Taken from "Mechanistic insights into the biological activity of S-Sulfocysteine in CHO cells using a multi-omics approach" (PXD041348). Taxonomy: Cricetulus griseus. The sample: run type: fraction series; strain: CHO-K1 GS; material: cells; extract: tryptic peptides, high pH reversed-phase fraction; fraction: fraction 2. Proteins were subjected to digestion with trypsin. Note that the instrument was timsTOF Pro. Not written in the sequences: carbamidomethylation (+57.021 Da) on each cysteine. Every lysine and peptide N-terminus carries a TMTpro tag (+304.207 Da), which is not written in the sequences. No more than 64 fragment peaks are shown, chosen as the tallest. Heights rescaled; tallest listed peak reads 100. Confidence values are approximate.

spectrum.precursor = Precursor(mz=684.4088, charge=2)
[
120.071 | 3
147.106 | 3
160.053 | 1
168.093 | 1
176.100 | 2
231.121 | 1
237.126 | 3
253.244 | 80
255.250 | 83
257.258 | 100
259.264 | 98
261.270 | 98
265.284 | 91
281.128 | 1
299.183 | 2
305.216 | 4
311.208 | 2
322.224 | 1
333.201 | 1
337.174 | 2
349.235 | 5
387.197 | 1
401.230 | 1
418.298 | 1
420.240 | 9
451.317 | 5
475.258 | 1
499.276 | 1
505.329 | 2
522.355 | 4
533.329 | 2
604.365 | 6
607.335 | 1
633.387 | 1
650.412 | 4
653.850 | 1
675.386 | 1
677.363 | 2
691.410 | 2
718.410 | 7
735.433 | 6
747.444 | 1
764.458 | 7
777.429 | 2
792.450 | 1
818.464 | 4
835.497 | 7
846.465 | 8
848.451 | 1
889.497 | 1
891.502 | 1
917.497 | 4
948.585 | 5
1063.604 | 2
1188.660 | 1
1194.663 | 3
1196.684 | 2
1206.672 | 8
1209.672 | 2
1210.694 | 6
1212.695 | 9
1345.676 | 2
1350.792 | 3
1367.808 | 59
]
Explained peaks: {"y(1)": 451.317, "y(2)": 522.355, "y(3)": 650.412, "y(4)": 764.458, "y(5)": 835.497, "y(6)": 948.585, "b(1)": 420.240, "b(2)": 533.329, "b(3)": 604.365, "b(4)": 718.410, "b(5)": 846.465, "b(6)": 917.497, "y(3)-NH3": 633.387, "y(4)-NH3": 747.444, "y(5)-NH3": 818.464, "a(2)": 505.329, "parent": 1367.808, "intact tag": 305.216}
Suggested sequence: DIANQAK - high, 90%
Chemical formula: C47[13C]14H104N12[15N]4O18; Precursor mass error: -2.6 ppm; Bond coverage: 6 of 6; From protein: Rho guanine nucleotide exchange factor 2 (Arhgef2, G3HGA3); Protein positions: 576-582; Protein's organism: Cricetulus griseus; Neutral mass: 1366.803 Da; Order not fixed by the main ion series: none